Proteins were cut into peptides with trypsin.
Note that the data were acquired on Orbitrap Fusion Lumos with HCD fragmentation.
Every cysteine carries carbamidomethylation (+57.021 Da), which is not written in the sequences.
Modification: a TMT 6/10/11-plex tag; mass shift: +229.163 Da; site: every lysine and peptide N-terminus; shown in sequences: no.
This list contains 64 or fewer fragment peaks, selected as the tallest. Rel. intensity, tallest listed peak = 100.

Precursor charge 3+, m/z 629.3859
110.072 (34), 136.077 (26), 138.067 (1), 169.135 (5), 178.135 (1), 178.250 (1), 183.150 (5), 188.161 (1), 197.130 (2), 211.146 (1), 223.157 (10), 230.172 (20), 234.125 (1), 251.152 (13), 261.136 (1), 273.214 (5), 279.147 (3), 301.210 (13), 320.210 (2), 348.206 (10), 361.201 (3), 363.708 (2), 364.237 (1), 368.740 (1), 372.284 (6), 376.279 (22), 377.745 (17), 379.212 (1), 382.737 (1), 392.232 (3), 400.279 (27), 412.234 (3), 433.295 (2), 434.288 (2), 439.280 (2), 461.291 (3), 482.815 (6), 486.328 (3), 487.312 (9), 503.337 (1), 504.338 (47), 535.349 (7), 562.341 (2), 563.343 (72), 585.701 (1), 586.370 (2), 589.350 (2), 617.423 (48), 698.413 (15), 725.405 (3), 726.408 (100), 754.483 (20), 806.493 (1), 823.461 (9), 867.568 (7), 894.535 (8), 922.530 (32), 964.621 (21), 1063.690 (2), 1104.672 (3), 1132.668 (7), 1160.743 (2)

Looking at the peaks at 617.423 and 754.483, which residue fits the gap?
The separation is 137.060, consistent with histidine (H) at residue mass 137.059.

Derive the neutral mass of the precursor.
Evaluating 3 × (m/z − 1.00728) gives 1885.136 Da.

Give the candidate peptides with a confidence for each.
AVYYPVPLHLQK - 99%

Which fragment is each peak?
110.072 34 imm H
136.077 26 imm Y
138.067 1 none
169.135 5 internal PV-CO
178.135 1 none
178.250 1 none
183.150 5 internal PL-CO
188.161 1 none
197.130 2 internal PV
211.146 1 internal PL
223.157 10 internal LH-CO
230.172 20 whole tag
234.125 1 none
251.152 13 internal LH
261.136 1 none
273.214 5 a1
279.147 3 none
301.210 13 b1
320.210 2 none
348.206 10 internal PLH
361.201 3 none
363.708 2 none
364.237 1 internal LHL
368.740 1 none
372.284 6 a2
376.279 22 y1
377.745 17 y4^2+
379.212 1 internal HLQ
382.737 1 none
392.232 3 none
400.279 27 b2
412.234 3 none
433.295 2 none
434.288 2 y5^2+
439.280 2 none
461.291 3 internal PLHL
482.815 6 y6^2+
486.328 3 y2-H2O
487.312 9 y2-NH3
503.337 1 none
504.338 47 y2
535.349 7 a3
562.341 2 none
563.343 72 b3
585.701 1 none
586.370 2 none
589.350 2 internal PLHLQ
617.423 48 y3
698.413 15 a4
725.405 3 none
726.408 100 b4
754.483 20 y4
806.493 1 none
823.461 9 b5
867.568 7 y5
894.535 8 a6
922.530 32 b6
964.621 21 y6
1063.690 2 y7
1104.672 3 a8
1132.668 7 b8
1160.743 2 y8

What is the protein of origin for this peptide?
Glutamine--scyllo-inositol transaminase (Dhaf_4493, B8FWJ6), residues 311 to 322.